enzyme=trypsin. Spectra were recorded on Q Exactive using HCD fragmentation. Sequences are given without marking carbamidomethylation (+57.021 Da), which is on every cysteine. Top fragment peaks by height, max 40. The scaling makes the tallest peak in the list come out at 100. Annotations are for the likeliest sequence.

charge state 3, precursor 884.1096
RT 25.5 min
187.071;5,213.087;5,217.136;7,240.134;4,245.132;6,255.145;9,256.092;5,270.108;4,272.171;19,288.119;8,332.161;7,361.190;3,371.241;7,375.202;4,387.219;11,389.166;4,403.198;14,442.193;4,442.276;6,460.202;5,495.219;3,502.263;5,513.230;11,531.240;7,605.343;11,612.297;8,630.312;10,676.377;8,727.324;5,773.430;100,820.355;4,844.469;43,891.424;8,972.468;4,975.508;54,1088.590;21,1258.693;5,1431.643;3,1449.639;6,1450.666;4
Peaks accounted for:
ion	m/z
y7	773.430
y9	975.508
y8	844.469
y10	1088.590
y2	272.171
int. APAY	403.198
b6-18	513.230
y7^2	387.219
y5	605.343
b7	630.312
y2-17	255.145
b3	288.119
b7-18	612.297
b9	891.424
y6	676.377
int. LM-28	217.136
y3	371.241
b6	531.240
int. PAY	332.161
int. LM	245.132
y4	442.276
b15	1449.639
int. GE	187.071
int. PAYAV	502.263
y12	1258.693
b5	460.202
b8-17	727.324
b5-18	442.193
b4	389.166
b10-18	972.468
b3-18	270.108
int. APA	240.134
int. VNF	361.190
b15-18	1431.643
Possible identities:
  TGETAAVNFVDGTEGLLMAPAYAVPR | firm
Chemical formula: C117H184N30O38S
Theoretical neutral mass: 2649.3109 Da
Precursor error: -1.5 ppm
Intensity explained: 95%
Backbone bonds with an ion: 17 of 25
Precursor neutral mass: 2649.307 Da
Residues whose order the peaks leave open: T1-E3, N8-F9, V10-E14, P25-R26